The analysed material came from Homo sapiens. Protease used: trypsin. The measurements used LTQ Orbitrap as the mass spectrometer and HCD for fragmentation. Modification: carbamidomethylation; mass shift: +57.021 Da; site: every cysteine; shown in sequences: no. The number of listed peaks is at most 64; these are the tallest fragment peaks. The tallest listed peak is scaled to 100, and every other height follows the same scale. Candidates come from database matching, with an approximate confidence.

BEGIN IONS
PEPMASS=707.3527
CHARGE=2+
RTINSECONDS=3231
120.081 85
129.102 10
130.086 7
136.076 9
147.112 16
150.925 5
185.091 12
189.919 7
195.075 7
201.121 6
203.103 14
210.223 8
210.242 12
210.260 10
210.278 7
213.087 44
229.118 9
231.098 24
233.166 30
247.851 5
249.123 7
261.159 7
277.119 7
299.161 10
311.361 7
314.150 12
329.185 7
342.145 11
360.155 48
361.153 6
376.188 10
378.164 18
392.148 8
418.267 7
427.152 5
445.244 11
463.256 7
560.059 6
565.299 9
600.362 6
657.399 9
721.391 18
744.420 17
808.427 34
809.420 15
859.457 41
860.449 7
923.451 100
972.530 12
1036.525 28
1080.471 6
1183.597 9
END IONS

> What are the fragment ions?
y1 at 147.11 | y4 at 418.27 | y5 at 565.30 | y7 at 721.39 | y8 at 808.43 | y9 at 923.45 | y10 at 1036.53 | y11 at 1183.60 | b2 at 231.10 | b3 at 378.16 | y1-H2O at 129.10 | y1-NH3 at 130.09 | y8-CH4SO at 744.42 | y10-CH4SO at 972.53 | b2-H2O at 213.09 | b3-H2O at 360.16 | a2 at 203.10 | int. ID-CO at 201.12 | int. ID at 229.12 | int. FI-CO at 233.17 | int. TF at 249.12 | int. FI at 261.16 | int. FID at 376.19 | immonium F at 120.08

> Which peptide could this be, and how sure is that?
ETFIDSGVM[Oxidation]SAIK, 0.99

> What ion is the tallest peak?
The ion y9 accounts for m/z 923.451: the last 9 residues (DSGVMSAIK), charge 1+.